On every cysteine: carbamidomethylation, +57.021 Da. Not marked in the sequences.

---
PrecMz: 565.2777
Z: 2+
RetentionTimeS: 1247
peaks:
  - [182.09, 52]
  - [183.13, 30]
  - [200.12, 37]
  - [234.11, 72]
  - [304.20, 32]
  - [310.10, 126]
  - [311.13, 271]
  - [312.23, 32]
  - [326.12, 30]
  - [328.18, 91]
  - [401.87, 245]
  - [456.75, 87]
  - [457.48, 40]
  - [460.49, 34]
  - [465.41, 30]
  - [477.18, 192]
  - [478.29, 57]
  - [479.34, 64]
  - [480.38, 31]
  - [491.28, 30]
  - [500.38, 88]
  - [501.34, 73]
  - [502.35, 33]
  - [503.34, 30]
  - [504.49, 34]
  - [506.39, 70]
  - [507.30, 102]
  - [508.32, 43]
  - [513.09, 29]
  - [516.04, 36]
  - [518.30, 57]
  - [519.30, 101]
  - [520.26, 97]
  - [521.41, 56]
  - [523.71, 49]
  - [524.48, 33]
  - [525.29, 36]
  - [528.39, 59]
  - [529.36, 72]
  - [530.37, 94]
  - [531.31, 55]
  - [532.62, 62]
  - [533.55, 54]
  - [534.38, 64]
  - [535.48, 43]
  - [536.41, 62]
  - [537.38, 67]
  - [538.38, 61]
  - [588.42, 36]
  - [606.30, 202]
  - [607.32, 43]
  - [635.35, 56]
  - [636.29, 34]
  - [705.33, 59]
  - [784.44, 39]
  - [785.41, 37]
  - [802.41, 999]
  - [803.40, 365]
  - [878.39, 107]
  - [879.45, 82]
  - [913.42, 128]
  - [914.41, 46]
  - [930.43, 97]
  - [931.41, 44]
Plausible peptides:
* QAQPVENESK [very high, 99%]
Monoisotopic mass: 1128.5411 Da; Precursor mass error: -0.2 ppm; Explained intensity: 63%; Backbone bonds with an ion: 6 of 9; Precursor neutral mass: 1128.541 Da
Fragment matches:
182.09,b2-H2O
200.12,b2
234.11,y2
310.10,b3-H2O
311.13,b3-NH3
328.18,b3
401.87,y7^2
456.75,y8-H2O^2
477.18,y4
478.29,y4 isotope
507.30,b5-NH3
508.32,b5-NH3 isotope
606.30,y5
607.32,y5 isotope
635.35,b6-H2O
705.33,y6
784.44,y7-H2O
802.41,y7
803.40,y7 isotope
878.39,b8-H2O
913.42,y8-NH3
914.41,y8-NH3 isotope
930.43,y8
931.41,y8 isotope

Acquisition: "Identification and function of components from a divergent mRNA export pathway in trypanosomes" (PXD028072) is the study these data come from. The biological material was derived from Trypanosoma cruzi Dm28c. Sample conditions: strain: Dm28c; genotype: wild type. Digestion: trypsin. The spectra were recorded on LTQ Orbitrap XL ETD. Expect fragment mass errors of up to 0.5 m/z.